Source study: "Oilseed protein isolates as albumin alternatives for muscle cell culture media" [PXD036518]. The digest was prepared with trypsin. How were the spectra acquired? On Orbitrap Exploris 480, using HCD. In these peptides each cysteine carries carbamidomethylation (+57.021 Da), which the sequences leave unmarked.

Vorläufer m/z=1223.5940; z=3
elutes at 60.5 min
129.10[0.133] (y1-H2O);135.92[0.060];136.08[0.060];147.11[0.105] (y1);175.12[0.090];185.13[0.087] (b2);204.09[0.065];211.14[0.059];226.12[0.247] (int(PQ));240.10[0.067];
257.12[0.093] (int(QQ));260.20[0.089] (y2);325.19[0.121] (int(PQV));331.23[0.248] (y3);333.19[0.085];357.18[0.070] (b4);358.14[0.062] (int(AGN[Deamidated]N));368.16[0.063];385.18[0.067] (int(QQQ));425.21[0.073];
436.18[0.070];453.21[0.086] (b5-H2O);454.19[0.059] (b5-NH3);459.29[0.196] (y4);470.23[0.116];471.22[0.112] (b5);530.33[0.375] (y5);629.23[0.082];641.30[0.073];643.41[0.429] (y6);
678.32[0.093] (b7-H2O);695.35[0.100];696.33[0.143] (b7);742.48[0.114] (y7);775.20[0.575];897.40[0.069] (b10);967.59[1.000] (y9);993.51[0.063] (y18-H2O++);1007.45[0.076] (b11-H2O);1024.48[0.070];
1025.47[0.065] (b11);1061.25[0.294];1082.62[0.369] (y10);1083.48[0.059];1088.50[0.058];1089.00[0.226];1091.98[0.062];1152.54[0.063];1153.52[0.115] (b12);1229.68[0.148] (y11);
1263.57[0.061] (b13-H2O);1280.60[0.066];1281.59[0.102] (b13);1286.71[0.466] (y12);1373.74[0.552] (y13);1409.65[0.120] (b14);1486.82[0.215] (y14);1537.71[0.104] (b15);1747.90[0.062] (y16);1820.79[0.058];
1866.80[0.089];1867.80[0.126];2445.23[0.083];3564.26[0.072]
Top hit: LAGN[Deamidated]NPQGGSQQQQQQQQNM[Oxidation]LSGFDPQVLAQALK - fairly confident
Modified residues: deamidation on N4 and oxidation on M20; Chemical formula: C153H246N48O55S; Calculated mass: 3667.7649 Da; Error: -1.3 ppm; Explained intensity: 69%; Bond coverage: 24 of 33; Neutral mass: 3667.760 Da